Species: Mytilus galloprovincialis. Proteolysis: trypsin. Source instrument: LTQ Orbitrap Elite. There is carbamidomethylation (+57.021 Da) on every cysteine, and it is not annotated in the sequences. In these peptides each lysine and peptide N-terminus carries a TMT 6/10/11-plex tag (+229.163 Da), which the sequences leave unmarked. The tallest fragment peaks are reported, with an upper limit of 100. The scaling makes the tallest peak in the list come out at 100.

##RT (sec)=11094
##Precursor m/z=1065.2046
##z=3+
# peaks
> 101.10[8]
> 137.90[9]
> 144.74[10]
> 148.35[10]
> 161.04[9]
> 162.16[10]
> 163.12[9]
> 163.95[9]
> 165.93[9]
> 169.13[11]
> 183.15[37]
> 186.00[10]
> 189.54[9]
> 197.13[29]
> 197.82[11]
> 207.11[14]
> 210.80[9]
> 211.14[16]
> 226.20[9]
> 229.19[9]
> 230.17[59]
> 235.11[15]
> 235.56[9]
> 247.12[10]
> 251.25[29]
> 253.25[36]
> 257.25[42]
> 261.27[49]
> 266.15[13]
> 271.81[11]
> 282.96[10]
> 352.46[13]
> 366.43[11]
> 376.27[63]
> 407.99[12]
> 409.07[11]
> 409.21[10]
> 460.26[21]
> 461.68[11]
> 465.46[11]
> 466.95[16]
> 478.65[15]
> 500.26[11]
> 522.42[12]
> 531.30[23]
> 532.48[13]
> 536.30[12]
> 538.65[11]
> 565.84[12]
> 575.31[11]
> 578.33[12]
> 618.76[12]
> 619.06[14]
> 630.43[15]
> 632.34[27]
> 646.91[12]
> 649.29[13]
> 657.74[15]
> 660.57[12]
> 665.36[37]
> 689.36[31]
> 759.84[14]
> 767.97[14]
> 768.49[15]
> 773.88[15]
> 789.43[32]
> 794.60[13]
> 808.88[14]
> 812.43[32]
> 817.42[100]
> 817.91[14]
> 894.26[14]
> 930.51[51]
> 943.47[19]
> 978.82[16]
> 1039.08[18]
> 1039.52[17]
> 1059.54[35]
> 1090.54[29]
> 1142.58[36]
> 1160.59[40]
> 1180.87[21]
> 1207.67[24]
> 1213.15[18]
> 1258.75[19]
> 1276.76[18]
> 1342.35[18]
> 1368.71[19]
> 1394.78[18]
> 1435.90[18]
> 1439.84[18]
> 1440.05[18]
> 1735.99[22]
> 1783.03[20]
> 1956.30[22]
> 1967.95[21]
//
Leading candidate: TEATGQIETPISEPVSFSFMFSSDK (confidence 99%)
Calculated monoisotopic mass: 3192.5942 Da
Precursor mass error: -0.7 ppm
Backbone bonds with an ion: 14 of 24
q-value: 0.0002
Precursor neutral mass: 3192.592 Da
Explained peaks: 817.42 (b6); 376.27 (y1); 230.17 (cleaved tag); 930.51 (b7); 1160.59 (b9); 665.36 (y4); 1142.58 (b9-H2O); 1059.54 (b8); 812.43 (y5); 789.43 (a6); 689.36 (b5); 1090.54 (y7); 632.34 (b4); 531.30 (b3); 460.26 (b2); 943.47 (y6); 578.33 (y3)